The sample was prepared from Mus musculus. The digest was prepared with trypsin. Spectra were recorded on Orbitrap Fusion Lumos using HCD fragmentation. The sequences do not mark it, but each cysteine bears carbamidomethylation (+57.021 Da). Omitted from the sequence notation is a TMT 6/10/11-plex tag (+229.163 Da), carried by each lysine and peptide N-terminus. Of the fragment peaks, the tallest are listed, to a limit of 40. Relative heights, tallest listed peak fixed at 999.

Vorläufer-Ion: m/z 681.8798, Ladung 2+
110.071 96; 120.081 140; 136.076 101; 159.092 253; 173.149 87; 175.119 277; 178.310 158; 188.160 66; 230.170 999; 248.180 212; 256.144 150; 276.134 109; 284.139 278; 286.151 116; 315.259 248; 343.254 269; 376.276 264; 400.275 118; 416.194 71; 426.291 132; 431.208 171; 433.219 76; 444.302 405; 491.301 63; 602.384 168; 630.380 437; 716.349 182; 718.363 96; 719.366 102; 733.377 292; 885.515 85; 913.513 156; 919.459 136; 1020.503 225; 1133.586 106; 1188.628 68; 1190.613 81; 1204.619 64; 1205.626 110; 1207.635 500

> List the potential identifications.
1. LTWPWFQR 99%

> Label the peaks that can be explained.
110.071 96 ?; 120.081 140 F immonium; 136.076 101 ?; 159.092 253 W immonium; 173.149 87 ?; 175.119 277 y1; 178.310 158 ?; 188.160 66 ?; 230.170 999 cleaved tag; 248.180 212 ?; 256.144 150 internal WP-CO; 276.134 109 internal FQ; 284.139 278 internal WP; 286.151 116 y2-NH3; 315.259 248 a1; 343.254 269 b1; 376.276 264 ?; 400.275 118 ?; 416.194 71 ?; 426.291 132 b2-H2O; 431.208 171 internal PWF; 433.219 76 y3-NH3; 444.302 405 b2; 491.301 63 ?; 602.384 168 a3; 630.380 437 b3; 716.349 182 y5-NH3; 718.363 96 ?; 719.366 102 ?; 733.377 292 y5; 885.515 85 a5; 913.513 156 b5; 919.459 136 y6; 1020.503 225 y7; 1133.586 106 ?; 1188.628 68 b7; 1190.613 81 ?; 1204.619 64 ?; 1205.626 110 ?; 1207.635 500 ?

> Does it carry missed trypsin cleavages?
Missed cleavages: none.

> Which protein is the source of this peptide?
Glutathione S-transferase omega-1 (Gsto1, O09131), residues 175 to 182.

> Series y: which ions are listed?
y1, y5, y6 and y7.